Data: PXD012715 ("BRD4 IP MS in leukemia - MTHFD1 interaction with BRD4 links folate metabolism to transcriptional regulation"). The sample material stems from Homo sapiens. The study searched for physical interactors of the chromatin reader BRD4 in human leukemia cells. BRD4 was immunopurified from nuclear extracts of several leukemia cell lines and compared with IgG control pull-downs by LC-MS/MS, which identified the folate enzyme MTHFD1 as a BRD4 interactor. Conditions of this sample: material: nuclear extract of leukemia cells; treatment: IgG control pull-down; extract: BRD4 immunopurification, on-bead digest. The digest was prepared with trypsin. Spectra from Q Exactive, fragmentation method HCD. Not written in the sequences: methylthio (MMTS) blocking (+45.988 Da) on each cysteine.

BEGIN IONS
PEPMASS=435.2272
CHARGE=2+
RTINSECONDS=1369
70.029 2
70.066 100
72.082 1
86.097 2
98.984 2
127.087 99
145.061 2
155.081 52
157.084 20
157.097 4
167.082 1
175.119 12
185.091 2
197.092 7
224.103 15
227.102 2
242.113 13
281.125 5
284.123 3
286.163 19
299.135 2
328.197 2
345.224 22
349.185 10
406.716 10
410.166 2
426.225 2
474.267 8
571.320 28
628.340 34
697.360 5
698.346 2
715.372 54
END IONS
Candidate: GPSGPQ[+0.9840]GIR
Match confidence: very strong, 99%
Alternatives: none found
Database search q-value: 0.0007
Protein: Collagen alpha-2(I) chain (COL1A2, P08123)
Organism: Homo sapiens
Neutral mass: 868.440 Da
Marked peaks: 70.066 [immonium P]; 86.097 [immonium L/I]; 127.087 [a2]; 145.061 [int. SG]; 155.081 [b2]; 157.097 [int. PS-CO]; 167.082 [int. PS-H2O]; 175.119 [y1]; 185.091 [int. PS]; 224.103 [b3-H2O]; 227.102 [int. PQ[+0.9840]]; 242.113 [b3]; 281.125 [b4-H2O]; 284.123 [int. GPQ[+0.9840]]; 286.163 [y5 2+]; 299.135 [b4]; 328.197 [y3-NH3]; 345.224 [y3]; 349.185 [y7-H2O 2+]; 406.716 [y8 2+]; 426.225 [p-H2O 2+]; 474.267 [y4]; 571.320 [y5]; 628.340 [y6]; 697.360 [y7-H2O]; 698.346 [y7-NH3]; 715.372 [y7]